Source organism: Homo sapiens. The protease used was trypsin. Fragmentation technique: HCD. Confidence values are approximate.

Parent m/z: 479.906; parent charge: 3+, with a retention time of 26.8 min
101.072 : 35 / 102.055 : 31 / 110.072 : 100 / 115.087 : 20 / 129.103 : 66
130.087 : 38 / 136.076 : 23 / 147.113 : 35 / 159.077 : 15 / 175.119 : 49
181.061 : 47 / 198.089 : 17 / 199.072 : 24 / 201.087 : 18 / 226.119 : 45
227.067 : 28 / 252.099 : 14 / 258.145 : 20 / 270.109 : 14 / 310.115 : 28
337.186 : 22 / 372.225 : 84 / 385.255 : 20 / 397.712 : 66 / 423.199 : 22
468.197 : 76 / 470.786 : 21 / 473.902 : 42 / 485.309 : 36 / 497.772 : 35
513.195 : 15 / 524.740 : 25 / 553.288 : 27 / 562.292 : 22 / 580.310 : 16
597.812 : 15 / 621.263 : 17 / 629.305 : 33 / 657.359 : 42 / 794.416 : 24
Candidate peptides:
1) QDAQ(+0.98)SLHGDIPQK, probable
Modified residues: deamidation on Q4
Formula: C60H96N18O23
Theoretical neutral mass: 1436.6896 Da
Cleavages seen: 8 of 12
Source protein: Nucleolar RNA helicase 2 (DDX21, Q9NR30)
Residues: 462-474
Precursor neutral mass: 1436.696 Da
Stretches of unproven order: Q1-D2, S5-L6, G8-D9, P11-Q12
Peak labels: a1 = 101.072; imm(H) = 110.072; y1-H2O = 129.103; y1-NH3 = 130.087; y1 = 147.113; int. AQ(+0.98) = 201.087; int. PQ = 226.119; b2-NH3 = 227.067; y2-NH3 = 258.145; int. HGD = 310.115; y3 = 372.225; y7++ = 397.712; int. LHGD = 423.199; b9-H2O++ = 468.197; precursor-H2O+++ = 473.902; y4 = 485.309; y9++ = 497.772; b5-H2O = 513.195; b10-H2O++ = 524.740; y10-H2O++ = 553.288; y10++ = 562.292; y11++ = 597.812; y6 = 657.359; y7 = 794.416